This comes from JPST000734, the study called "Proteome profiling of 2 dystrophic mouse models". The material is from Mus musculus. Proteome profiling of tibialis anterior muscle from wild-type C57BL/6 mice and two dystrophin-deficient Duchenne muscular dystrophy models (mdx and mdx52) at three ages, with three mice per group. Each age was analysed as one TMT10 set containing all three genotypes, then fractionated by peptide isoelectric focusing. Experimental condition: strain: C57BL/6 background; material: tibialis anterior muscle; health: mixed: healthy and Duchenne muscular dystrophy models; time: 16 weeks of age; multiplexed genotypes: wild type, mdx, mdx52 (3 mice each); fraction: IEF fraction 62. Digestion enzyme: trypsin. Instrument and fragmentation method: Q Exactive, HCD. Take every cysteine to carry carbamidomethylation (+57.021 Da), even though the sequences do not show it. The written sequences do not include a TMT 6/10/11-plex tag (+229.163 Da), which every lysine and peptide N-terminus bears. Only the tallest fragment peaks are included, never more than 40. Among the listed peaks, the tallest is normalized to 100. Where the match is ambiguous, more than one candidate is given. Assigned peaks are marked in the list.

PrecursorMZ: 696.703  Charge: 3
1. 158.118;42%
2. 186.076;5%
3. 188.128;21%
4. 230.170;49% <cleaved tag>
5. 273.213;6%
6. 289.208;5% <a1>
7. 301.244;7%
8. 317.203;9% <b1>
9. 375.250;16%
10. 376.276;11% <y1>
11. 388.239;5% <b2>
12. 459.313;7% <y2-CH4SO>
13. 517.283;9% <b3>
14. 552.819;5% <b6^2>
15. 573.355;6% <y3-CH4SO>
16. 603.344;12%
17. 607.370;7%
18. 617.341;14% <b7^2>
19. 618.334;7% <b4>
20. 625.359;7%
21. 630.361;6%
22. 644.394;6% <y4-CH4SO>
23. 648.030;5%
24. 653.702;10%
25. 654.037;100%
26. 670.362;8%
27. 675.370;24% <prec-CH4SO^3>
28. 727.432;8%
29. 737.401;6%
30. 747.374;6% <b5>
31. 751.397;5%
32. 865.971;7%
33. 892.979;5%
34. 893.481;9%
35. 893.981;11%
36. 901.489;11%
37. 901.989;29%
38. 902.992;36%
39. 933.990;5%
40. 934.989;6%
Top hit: SAETEKEM[+15.9949]ANM[+15.9949]K - high, 90%
Modified residues: oxidation on M8 and oxidation on M11
Formula: C78[13C]12H153N18[15N]3O30S2
Intensity explained: 29%
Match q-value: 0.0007
Neutral mass: 2087.087 Da
Order taken from the database: M8-M11